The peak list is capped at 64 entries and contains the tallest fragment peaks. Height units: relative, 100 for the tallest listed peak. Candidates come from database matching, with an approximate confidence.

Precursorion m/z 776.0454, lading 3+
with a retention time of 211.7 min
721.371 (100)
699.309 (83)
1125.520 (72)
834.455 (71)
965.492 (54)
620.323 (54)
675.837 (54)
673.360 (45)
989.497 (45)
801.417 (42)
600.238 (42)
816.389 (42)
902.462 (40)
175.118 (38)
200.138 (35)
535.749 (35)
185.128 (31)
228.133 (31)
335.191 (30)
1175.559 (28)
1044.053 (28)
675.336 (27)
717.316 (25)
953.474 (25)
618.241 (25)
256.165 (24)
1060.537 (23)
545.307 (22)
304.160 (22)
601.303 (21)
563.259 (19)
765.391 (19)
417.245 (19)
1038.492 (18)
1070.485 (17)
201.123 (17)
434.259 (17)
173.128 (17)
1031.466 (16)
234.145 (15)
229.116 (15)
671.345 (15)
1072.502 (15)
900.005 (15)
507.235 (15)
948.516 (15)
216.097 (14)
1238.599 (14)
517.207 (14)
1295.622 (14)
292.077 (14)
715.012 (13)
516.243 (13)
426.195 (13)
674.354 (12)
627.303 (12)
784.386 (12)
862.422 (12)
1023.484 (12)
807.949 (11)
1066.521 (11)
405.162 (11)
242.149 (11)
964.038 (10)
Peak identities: {"y_2 +SK": 234.145, "y_3 +T": 335.191, "y_4 +V": 434.259, "y_6 +GE": 620.323, "y_7 +T": 721.371, "y_8 +I": 834.455, "y_9 +M": 965.492, "y_10 +C(+57.02)": 1125.520, "y_10(2+)": 563.259, "y_11 +L": 1238.599, "y_12 +G": 1295.622, "b_2 +(+57.02)-VA": 228.133, "b_4 +C(+57.02)E": 517.207, "b_5 +T": 618.241, "b_6 +V": 717.316, "b_7 +V": 816.389, "b_9 +NT": 1031.466, "b_5-H2O": 600.238, "b_6-H2O": 699.309, "b_10-H2O": 1070.485, "a_2": 200.138, "internal-TV-CO": 173.128, "internal-TV": 201.123, "internal-NT": 216.097, "internal-EV": 229.116, "internal-C(+57.02)M": 292.077, "internal-LC(+57.02)M": 405.162}
Proposed peptide: (+57.02)-VAC(+57.02)ETVVNTGLC(+57.02)MITGEVTSK, probability 25%
Observed mass: 2325.114 Da

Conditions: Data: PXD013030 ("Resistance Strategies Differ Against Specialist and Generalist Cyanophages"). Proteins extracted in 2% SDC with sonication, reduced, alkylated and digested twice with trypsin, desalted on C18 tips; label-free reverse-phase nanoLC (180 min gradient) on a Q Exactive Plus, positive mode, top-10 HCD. Conditions of this sample: organism: Synechococcus; treatment: cyanophage infection. The protease here was trypsin. The fragments were produced by HCD.